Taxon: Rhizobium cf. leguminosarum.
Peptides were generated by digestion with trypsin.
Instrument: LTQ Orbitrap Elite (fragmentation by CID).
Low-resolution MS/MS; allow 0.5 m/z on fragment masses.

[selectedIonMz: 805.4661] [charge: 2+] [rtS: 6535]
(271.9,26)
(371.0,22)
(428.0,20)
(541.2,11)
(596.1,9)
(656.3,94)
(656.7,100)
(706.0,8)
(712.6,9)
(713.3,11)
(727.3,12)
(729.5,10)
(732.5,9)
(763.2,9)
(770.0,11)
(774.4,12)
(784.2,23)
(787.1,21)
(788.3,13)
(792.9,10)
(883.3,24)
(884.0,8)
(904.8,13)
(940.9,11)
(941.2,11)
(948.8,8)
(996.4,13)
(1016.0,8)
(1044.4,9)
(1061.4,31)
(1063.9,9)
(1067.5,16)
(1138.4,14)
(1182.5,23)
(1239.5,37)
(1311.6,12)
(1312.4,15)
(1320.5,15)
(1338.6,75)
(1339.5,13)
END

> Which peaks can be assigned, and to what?
ion	m/z
b3+ or y2+	271.9
y3+	371.0
y4+	428.0
y5+	541.2
b7-H2O+	596.1
b8+	727.3
y7+	784.2
y8+	883.3
b10+	941.2
y9+	996.4
y10+	1067.5
y11+	1138.4
b12+	1182.5
b13+	1239.5
b14-H2O+ or y13-H2O+	1320.5
y13+	1338.6
y13+ M+1	1339.5

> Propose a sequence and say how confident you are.
TGISLAALVDQLGVPR, 0.99